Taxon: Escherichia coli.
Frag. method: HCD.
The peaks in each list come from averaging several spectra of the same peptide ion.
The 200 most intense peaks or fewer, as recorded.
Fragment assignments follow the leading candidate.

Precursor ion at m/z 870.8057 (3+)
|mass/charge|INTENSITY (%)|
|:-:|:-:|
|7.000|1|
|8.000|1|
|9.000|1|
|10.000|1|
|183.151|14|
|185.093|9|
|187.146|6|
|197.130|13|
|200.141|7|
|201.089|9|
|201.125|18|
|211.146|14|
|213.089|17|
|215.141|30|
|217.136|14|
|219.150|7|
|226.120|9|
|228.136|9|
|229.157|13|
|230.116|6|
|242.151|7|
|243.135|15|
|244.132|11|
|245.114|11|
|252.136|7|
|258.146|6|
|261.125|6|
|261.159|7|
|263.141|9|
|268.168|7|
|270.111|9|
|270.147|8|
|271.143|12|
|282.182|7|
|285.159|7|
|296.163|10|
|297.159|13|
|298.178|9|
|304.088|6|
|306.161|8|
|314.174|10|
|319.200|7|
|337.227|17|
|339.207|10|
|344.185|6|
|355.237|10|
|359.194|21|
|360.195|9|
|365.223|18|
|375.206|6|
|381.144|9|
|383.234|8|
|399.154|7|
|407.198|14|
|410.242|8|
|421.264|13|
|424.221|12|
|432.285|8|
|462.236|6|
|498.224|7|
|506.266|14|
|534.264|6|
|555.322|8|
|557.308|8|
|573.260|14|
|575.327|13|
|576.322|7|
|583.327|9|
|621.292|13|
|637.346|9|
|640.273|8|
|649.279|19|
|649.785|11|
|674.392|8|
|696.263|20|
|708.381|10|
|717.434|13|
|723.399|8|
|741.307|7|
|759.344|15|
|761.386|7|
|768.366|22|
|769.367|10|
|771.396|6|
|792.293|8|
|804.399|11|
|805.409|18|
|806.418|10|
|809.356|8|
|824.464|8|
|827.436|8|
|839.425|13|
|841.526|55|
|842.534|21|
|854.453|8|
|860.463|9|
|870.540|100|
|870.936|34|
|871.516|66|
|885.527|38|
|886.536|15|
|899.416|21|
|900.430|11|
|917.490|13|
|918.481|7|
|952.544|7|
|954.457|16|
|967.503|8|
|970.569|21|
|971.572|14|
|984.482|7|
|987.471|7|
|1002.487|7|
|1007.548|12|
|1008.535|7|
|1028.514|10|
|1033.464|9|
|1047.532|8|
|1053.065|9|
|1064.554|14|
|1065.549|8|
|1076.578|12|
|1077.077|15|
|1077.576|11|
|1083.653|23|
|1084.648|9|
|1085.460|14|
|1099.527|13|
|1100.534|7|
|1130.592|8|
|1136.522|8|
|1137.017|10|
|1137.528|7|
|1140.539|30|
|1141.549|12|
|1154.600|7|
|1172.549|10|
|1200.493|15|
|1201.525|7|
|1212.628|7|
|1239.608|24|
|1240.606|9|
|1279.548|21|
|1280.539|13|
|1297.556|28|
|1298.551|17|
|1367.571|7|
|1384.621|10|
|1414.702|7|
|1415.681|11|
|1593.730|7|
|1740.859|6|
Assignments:
319.20: y3 +ATK
432.29: y4 +L
337.23: y6++ +QL
841.53: y8 +PA
421.26: y8++
970.57: y9 +E
1083.65: y10 +L
375.21: b3 +VFQ
462.24: b4 +S
575.33: b5 +L
674.39: b6 +V
1414.70: b14
952.54: y9-H2O
557.31: b5-H2O
1154.60: b11-NH3
219.15: a2
576.32: b5 isotope
842.53: y8 isotope
971.57: y9 isotope
1084.65: y10 isotope
Assignment: VFQSLVGPDLDADGLLEPAQLLATK
Match probability: 90%
Alternatives: none
Formula: C118H192N28O38
Calculated monoisotopic mass: 2609.3952 Da
Matched intensity: 14%
Residues whose order the peaks leave open: V1-Q3, G7-G14, P18-A19, Q20-L21, A23-K25